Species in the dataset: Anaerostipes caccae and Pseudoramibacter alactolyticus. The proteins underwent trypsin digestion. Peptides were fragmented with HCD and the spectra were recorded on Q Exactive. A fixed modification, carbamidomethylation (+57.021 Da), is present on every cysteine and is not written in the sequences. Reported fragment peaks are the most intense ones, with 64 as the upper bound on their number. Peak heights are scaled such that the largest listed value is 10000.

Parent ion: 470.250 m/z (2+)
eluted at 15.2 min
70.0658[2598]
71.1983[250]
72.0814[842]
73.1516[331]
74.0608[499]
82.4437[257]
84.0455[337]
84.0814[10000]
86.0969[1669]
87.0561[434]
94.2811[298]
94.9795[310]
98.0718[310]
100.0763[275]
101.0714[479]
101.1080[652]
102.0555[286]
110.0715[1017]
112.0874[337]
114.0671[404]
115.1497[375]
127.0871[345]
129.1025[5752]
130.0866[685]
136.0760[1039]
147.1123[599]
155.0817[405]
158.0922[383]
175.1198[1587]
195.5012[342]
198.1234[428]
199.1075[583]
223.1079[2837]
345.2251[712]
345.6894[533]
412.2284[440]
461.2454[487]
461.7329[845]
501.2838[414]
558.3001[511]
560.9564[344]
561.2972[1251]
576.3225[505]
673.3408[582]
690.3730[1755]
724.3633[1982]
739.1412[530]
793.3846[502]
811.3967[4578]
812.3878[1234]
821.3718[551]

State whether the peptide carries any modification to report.
None.

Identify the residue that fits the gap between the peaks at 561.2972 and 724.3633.
Between the peaks lies a gap of 163.0661, matching tyrosine (Y), for which the residue mass is 163.0633.

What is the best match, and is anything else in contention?
1. KSYSEGLR (confidence 99%)

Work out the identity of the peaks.
175.1198 -> y1, 345.2251 -> y3, 561.2972 -> y5, 724.3633 -> y6, 811.3967 -> y7, 158.0922 -> y1-NH3, 793.3846 -> y7-H2O, 198.1234 -> b2-H2O, 199.1075 -> b2-NH3, 101.1080 -> a1, 461.2454 -> parent-H2O 2+, 461.7329 -> parent-NH3 2+, 84.0455 -> E-H2O immonium, 84.0814 -> K-NH3 immonium, 86.0969 -> L/I immonium, 102.0555 -> E immonium, 112.0874 -> R-NH3 immonium, 136.0760 -> Y immonium

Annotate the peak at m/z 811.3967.
m/z 811.3967 represents y7, namely the last 7 residues (SYSEGLR), charge 1+.

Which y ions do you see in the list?
y1, y3, y5, y6 and y7.

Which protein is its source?
GGGtGRT protein (ANACAC_01373, B0MCT1, Anaerostipes caccae), residues 190 to 197.

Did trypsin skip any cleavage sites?
The count is 1, after K1.